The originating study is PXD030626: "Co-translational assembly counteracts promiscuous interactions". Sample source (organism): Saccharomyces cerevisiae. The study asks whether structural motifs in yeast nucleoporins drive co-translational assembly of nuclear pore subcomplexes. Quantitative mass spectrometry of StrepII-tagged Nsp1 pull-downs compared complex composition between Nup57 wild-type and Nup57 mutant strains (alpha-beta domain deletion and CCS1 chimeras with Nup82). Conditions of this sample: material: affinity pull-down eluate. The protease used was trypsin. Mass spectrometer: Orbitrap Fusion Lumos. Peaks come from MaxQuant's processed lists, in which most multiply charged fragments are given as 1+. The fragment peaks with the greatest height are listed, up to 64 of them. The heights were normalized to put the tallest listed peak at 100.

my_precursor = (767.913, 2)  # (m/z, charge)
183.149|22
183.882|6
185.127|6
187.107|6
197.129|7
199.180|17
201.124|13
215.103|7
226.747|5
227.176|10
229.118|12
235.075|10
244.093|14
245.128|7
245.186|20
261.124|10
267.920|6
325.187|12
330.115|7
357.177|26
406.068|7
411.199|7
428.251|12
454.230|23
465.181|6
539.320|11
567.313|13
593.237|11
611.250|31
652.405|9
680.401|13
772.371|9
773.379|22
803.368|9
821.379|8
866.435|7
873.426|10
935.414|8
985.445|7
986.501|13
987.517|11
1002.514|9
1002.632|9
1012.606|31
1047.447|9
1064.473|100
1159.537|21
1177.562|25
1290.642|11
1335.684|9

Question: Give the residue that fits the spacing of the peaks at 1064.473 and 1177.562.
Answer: The spacing of 113.089 matches leucine or isoleucine (L/I), whose residue mass is 113.084.

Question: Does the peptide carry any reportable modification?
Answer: Yep: oxidation on M1.

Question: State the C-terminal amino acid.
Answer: Residue: leucine or isoleucine (L/I).

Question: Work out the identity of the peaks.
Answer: 245.186 [y2 +IL], 235.075 [b2 +M[Oxidation]S], 611.250 [b5 +FTQ], 821.379 [b7 +PI], 1064.473 [b9 +NE], 1177.562 [b10 +I], 1290.642 [b11 +L], 227.176 [y2-H2O], 465.181 [b4-H2O], 593.237 [b5-H2O], 1047.447 [b9-NH3], 1159.537 [b10-H2O], 325.187 [internal-PIN], 357.177 [internal-INE], 454.230 [internal-PINE], 567.313 [internal-PINEI], 680.401 [internal-PINEIL]

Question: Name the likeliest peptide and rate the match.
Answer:
1. M[Oxidation]SFTQPINEILIL: 0.99

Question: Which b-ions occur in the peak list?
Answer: b2, b5, b7, b9, b10 and b11.

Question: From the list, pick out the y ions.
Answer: y2.